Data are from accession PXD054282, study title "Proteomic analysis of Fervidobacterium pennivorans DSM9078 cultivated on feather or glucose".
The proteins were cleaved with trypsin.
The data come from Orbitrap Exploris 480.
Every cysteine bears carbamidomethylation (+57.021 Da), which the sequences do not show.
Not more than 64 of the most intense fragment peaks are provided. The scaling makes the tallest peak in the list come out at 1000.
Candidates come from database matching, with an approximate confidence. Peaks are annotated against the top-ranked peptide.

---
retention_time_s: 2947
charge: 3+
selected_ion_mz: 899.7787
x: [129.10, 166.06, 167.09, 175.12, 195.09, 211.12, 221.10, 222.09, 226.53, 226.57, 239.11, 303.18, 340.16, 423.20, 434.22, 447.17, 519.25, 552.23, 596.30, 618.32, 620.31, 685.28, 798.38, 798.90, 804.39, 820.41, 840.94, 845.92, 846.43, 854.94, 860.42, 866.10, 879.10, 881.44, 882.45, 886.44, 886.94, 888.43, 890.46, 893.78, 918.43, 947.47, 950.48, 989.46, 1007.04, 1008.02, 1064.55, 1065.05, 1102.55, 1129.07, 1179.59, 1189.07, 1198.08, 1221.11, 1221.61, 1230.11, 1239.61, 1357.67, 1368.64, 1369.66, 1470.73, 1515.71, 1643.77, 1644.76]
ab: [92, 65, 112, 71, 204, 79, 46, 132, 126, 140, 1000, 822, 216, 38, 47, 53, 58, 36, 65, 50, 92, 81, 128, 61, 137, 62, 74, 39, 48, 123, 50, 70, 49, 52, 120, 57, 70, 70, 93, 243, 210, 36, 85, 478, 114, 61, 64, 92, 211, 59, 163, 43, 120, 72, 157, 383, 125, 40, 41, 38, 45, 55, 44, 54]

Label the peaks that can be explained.
175.12 -> y1 +R, 303.18 -> y2 +Q, 519.25 -> y4 +TD, 618.32 -> y5 +V, 804.39 -> y7 +GE, 918.43 -> y8 +N, 989.46 -> y9 +A, 1102.55 -> y10 +L, 1239.61 -> y11 +H, 620.31 -> y11++, 1368.64 -> y12 +E, 1515.71 -> y13 +F, 1643.77 -> y14 +Q, 886.44 -> y15++ +K, 950.48 -> y16++ +K, 1007.04 -> y17++ +I, 1064.55 -> y18++ +D, 1129.07 -> y19++ +E, 1179.59 -> y20++ +T, 1230.11 -> y21++ +T, 820.41 -> y21+++, 866.10 -> y22+++ +H, 239.11 -> b2 +TH, 340.16 -> b3 +T, 685.28 -> b6 +TED, 798.38 -> b13++, 854.94 -> b14++ +L, 890.46 -> b15++ +A, 947.47 -> b16++ +N, 1198.08 -> b21++, 1221.61 -> y11-H2O, 1221.11 -> y21-H2O++, 221.10 -> b2-H2O, 423.20 -> b4-H2O, 845.92 -> b14-H2O++, 846.43 -> b14-NH3++, 881.44 -> b15-H2O++, 1189.07 -> b21-H2O++, 211.12 -> a2, 893.78 -> p-H2O+++, 447.17 -> internal-TTED, 886.94 -> y15++ isotope, 1065.05 -> y18++ isotope

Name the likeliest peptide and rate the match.
THTTEDIKKQFEHLANGEVTDQR, 99%